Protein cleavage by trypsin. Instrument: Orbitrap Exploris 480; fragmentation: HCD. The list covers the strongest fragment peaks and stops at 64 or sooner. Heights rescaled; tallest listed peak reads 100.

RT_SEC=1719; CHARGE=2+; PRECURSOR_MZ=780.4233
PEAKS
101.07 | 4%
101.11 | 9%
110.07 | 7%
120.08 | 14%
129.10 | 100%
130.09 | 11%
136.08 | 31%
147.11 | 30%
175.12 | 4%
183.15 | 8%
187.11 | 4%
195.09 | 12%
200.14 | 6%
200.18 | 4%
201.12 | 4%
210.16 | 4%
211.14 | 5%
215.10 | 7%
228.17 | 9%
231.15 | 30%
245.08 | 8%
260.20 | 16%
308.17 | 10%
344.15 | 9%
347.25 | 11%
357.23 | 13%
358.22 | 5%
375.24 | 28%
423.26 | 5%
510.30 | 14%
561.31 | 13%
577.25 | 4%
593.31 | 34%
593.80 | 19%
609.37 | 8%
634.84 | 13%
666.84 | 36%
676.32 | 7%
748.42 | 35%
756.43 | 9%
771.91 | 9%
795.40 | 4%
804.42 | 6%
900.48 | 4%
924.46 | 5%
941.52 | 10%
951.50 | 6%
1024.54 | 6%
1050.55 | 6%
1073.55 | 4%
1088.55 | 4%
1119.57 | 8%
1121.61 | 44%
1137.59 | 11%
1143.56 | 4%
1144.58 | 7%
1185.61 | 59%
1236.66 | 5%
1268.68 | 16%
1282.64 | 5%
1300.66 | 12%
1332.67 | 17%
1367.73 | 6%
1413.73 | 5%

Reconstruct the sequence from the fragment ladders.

The precursor is at m/z 780.4233, its charge is 2+, and its neutral mass is 1558.832 Da.

For the y series, read from the C-terminus and start from water plus a proton (19.018):
y1 147.11: +128.09 = K
y2 260.20: +113.09 = L/I
y3 423.26: +163.06 = Y
y4 510.30: +87.04 = S
y5 609.37: +99.07 = V
y6 756.43: +147.06 = F
y8 941.52: +185.09 = tentatively A + N, or G + Q, order unknown
y9 1088.55: +147.03 = M(+15.99)
y10 1185.61: +97.06 = P
y11 1332.67: +147.06 = F
Remainder from the last y ion to MH+: 227.17 = tentatively K + V, order unknown

Reading the b ions from the N-terminus, with a proton (1.007) as the start:
b2 228.17: +227.16 = tentatively K + V, order unknown
b3 375.24: +147.07 = F
b? 804.42: +429.18 = an unassigned stretch
b? 951.50: +147.08 = F
b? 1050.55: +99.05 = V
b? 1137.59: +87.04 = S
b? 1300.66: +163.07 = Y
b? 1413.73: +113.07 = L/I
Last b -> MH+ - H2O (whole peptide): 128.10 = K

That gives <gap 227.16>FPM[+15.9949]<gap 185.09>FVSYLK; these steps do not settle the rest. Each L may be isoleucine.

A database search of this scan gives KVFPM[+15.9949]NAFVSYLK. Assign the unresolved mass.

227.16 = KV (calculated 227.163)
185.09 = NA (calculated 185.080)
Peptide mass: 1558.822 Da (calculated).

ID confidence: secure
Assignments: 101.11 (a1), 120.08 (imm. F), 129.10 (y1-H2O), 130.09 (y1-NH3), 136.08 (imm. Y), 147.11 (y1), 187.11 (VS internal), 200.18 (a2), 210.16 (b2-H2O), 211.14 (b2-NH3), 228.17 (b2), 260.20 (y2), 347.25 (a3), 357.23 (b3-H2O), 358.22 (b3-NH3), 375.24 (b3), 423.26 (y3), 510.30 (y4), 561.31 (y10-CH4SO++), 577.25 (PM[+15.9949]NAF internal), 593.31 (y10++), 609.37 (y5), 634.84 (y11-CH4SO++), 666.84 (y11++), 676.32 (PM[+15.9949]NAFV internal), 748.42 (p-CH4SO++), 756.43 (y6), 771.91 (p-NH3++), 804.42 (b7), 941.52 (y8), 951.50 (b8), 1050.55 (b9), 1088.55 (y9), 1119.57 (b10-H2O), 1121.61 (y10-CH4SO), 1137.59 (b10), 1185.61 (y10), 1236.66 (b11-CH4SO), 1268.68 (y11-CH4SO), 1282.64 (b11-H2O), 1300.66 (b11), 1332.67 (y11), 1413.73 (b12)